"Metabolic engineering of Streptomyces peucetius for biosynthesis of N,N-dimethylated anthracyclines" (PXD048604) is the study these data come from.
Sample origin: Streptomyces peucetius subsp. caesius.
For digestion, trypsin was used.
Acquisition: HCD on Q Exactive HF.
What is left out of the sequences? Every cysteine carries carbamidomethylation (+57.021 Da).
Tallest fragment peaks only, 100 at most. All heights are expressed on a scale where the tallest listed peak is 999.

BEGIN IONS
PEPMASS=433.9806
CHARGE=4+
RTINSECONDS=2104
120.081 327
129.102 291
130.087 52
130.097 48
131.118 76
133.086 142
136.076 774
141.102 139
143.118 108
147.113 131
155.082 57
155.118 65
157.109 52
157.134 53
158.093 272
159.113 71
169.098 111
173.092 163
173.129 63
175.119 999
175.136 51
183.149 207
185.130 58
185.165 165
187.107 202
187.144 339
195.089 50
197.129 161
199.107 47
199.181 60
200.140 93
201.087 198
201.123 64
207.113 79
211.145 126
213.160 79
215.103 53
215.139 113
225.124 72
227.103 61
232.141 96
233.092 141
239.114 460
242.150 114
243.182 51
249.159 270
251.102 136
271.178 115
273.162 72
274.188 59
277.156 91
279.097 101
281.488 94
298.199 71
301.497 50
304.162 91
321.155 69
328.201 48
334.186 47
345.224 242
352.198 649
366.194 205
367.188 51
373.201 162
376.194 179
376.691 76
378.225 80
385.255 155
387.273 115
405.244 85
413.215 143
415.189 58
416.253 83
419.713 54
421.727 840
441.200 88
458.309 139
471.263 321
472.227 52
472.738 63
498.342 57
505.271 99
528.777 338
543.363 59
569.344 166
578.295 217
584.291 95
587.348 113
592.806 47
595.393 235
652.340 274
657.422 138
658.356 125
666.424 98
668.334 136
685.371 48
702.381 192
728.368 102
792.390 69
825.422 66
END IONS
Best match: THLPEVDVPAERVDR
Match confidence: 0.99
Other contenders: n/a
Modifications: none
Formula: C74H121N23O25
Theoretical neutral mass: 1731.8904 Da
Precursor mass error: +1.7 ppm
Bonds covered: 9 of 14
Measured neutral mass: 1731.893 Da
Residues the ladder does not order: T1-H2, P4-E5, A10-E11, R12-D14
Assignments:
175.119: y1+
273.162: y4++
373.201: y6++
421.727: y7++
281.488: y7+++
471.263: y8++
528.777: y9++
239.114: b2+
352.198: b3+
578.295: b5+
792.390: b7+
157.109: y1-H2O+
158.093: y1-NH3+
728.368: y6-NH3+
825.422: y7-NH3+
413.215: y7-NH3++
334.186: b3-H2O+
441.200: int(PEVD)
668.334: int(PAERVD)